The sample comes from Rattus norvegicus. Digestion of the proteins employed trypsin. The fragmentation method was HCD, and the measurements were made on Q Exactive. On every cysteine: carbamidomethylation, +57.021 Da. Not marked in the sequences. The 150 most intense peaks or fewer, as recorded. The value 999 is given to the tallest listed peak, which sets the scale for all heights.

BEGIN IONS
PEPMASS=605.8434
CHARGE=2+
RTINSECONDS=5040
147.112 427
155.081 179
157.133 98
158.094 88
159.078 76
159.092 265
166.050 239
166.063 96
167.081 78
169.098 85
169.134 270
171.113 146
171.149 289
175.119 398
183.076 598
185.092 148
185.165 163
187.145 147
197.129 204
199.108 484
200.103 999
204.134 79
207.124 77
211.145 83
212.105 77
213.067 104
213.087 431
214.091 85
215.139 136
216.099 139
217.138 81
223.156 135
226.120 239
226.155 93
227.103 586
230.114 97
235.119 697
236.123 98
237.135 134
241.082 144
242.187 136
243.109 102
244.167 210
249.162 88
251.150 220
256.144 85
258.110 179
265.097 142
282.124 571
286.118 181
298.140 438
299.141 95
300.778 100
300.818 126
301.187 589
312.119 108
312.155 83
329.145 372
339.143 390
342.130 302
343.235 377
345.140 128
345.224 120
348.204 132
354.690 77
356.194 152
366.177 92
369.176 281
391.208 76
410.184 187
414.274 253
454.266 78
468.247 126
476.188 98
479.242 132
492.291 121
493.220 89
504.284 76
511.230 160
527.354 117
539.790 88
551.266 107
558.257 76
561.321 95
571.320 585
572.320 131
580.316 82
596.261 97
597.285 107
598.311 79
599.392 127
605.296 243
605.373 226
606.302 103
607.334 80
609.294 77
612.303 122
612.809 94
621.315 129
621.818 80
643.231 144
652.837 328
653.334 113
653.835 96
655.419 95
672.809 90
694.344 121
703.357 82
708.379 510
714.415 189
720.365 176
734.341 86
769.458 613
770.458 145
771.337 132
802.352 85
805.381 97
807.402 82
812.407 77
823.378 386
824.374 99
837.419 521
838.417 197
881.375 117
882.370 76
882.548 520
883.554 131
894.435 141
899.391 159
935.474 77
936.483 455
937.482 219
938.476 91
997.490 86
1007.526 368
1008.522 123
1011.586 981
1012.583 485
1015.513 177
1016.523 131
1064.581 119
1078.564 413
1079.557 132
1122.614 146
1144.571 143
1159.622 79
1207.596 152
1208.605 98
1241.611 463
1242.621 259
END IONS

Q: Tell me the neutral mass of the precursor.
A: 1209.672 Da, which is the difference m/z − 1.00728 multiplied by 2.

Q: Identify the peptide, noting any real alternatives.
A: AQELNQLLGPK
Conf.: 0.99

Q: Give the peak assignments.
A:
147.112	y1
183.076	b2-17
200.103	b2
226.155	y2-18
244.167	y2
301.187	y3
312.119	b3-17
329.145	b3
356.194	int(LNQ)
414.274	y4
527.354	y5
561.321	y10-18(2+)
655.419	y6
769.458	y7
770.458	y7 M+1
882.548	y8
883.554	y8 M+1
1011.586	y9
1012.583	y9 M+1
1064.581	b10
1122.614	y10-17
Probably co-isolated: RGYVKAGPWTPEAAVEHPEAVR, charge 4, m/z 605.82; its peaks: y1 175.119, y3 345.224, y5 571.320, y6 708.379, y7 837.419, y9 1007.526, y10 1078.564